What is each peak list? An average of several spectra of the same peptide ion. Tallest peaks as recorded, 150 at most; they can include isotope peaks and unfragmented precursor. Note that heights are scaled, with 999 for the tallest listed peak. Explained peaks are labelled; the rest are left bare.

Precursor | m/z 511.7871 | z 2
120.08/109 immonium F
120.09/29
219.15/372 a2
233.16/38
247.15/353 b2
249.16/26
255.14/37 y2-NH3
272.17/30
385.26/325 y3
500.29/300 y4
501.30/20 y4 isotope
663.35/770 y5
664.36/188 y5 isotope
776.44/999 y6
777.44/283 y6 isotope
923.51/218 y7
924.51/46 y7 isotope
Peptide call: VFIYDLPR [0.99]
Mods: none
Elemental formula: C50H75N11O12
Calculated monoisotopic mass: 1021.5597 Da
Bonds covered: 5 of 7

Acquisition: Sample origin: Zea mays. MS/MS fragmentation: CID.